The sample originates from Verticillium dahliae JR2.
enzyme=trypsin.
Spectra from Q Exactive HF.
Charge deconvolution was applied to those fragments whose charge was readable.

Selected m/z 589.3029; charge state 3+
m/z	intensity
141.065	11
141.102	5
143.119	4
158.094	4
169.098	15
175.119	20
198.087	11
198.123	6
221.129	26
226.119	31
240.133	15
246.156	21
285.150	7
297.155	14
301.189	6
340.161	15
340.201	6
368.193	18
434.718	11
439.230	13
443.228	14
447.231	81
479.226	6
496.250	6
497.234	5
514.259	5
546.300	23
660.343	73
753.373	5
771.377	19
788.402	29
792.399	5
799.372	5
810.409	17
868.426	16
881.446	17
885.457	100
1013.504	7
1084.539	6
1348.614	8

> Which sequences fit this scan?
GTGLNAPAAGAPQNVGSQR, probability 0.99

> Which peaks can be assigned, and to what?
{"b2-H2O": 141.065, "internal AP-CO": 141.102, "y1-NH3": 158.094, "internal AP": 169.098, "y1": 175.119, "b3-H2O": 198.087, "internal PQ-CO": 198.123, "internal PQ": 226.119, "internal APA": 240.133, "internal APQ": 297.155, "internal PQN": 340.161, "internal PAAGA": 368.193, "y8-NH3 2+": 434.718, "internal PQNV": 439.230, "b5": 443.228, "y4": 447.231, "b6-H2O": 496.250, "b6-NH3": 497.234, "b6": 514.259, "y5": 546.300, "y6": 660.343, "y7-NH3": 771.377, "y7": 788.402, "b10-H2O": 792.399, "b10": 810.409, "y8-NH3": 868.426, "b11": 881.446, "y8": 885.457, "y10": 1013.504, "y11": 1084.539}

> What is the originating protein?
Luciferase-like domain-containing protein (BJF96_g5034, A0A2J8CJR5), residues 258 to 276.

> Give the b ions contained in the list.
b5, b6, b10 and b11.